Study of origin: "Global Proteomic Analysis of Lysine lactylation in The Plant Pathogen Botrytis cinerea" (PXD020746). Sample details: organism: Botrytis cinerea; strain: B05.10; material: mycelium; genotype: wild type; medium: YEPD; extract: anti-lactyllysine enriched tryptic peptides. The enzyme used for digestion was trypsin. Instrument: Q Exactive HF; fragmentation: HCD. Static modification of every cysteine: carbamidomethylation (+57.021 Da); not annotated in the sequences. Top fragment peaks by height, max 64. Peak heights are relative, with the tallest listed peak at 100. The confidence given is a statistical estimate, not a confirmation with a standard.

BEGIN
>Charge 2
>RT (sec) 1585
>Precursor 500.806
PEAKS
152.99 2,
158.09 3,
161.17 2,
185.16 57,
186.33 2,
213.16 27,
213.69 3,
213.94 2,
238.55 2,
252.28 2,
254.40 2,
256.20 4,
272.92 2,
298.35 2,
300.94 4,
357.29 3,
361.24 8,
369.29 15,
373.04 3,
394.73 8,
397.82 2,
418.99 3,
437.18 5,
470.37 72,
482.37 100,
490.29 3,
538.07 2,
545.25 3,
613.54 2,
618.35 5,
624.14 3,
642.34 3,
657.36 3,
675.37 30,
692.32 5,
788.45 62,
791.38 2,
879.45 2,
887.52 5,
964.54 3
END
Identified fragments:
- y2, 361.24
- y3, 490.29
- y4, 618.35
- y5, 675.37
- y6, 788.45
- y6²⁺, 394.73
- y7, 887.52
- b2, 213.16
- y5-H2O, 657.36
- a2, 185.16
What it could be:
- LVLGQEK[+86.0368]K: likely
- LVLGQEKK[+86.0368]: long shot
These differ only in where the modification sits.
Measured neutral mass: 999.597 Da